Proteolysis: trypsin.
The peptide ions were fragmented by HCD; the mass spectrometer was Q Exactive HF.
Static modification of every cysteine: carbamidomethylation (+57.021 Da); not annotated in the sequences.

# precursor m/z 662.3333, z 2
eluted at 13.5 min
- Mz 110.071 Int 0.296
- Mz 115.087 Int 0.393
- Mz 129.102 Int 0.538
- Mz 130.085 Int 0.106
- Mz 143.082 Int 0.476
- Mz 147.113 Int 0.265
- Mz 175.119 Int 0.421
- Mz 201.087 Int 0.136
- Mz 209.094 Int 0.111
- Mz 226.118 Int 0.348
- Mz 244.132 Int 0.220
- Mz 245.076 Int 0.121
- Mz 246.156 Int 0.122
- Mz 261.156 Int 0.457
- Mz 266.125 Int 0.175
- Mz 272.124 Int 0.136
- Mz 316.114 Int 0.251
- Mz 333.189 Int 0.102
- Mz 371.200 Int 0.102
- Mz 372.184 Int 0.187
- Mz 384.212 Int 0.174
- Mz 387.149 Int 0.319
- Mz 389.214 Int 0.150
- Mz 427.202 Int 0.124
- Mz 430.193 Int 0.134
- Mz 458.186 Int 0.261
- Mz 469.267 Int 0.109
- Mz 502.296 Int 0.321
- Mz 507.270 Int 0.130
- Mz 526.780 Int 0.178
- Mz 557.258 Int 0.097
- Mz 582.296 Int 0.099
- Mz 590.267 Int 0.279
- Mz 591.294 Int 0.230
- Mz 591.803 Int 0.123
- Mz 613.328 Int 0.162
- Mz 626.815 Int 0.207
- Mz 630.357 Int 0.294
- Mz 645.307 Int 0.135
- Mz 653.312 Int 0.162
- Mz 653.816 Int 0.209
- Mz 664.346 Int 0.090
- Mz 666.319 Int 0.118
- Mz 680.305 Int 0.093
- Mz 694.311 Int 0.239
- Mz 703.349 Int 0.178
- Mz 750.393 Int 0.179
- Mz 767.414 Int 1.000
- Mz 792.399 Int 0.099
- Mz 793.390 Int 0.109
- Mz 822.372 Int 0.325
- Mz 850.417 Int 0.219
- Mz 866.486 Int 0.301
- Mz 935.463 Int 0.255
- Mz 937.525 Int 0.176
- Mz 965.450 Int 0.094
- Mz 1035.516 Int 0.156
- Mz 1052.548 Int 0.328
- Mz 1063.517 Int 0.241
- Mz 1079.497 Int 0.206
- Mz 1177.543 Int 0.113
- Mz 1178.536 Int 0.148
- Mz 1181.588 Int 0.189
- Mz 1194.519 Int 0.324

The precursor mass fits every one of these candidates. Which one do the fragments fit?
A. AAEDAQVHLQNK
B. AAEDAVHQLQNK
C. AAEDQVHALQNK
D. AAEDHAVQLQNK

The answer is B. Match counts for b and y ions: 20 for A, 25 for B, 18 for C and 20 for D.

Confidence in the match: 99%
Assignments: 110.07 (immonium H), 115.09 (a2), 129.10 (y1-H2O), 130.09 (y1-NH3), 143.08 (b2), 147.11 (y1), 201.09 (internal-AE), 244.13 (a3), 245.08 (internal-ED), 261.16 (y2), 266.13 (internal-HQ), 272.12 (b3), 316.11 (internal-AED), 372.18 (y3-NH3), 384.21 (y6(2+)), 387.15 (b4), 389.21 (y3), 430.19 (a5), 458.19 (b5), 469.27 (y8(2+)), 502.30 (y4), 507.27 (internal-HQLQ), 526.78 (y9(2+)), 557.26 (b6), 582.30 (y10-H2O(2+)), 591.29 (y10(2+)), 613.33 (y5-NH3), 626.82 (y11(2+)), 630.36 (y5), 653.82 (prec-NH3(2+)), 666.32 (a7), 694.31 (b7), 750.39 (y6-NH3), 767.41 (y6), 822.37 (b8), 866.49 (y7), 935.46 (b9), 937.53 (y8), 1035.52 (y9-NH3), 1052.55 (y9), 1063.52 (b10), 1177.54 (b11), 1178.54 (b11+i), 1181.59 (y10)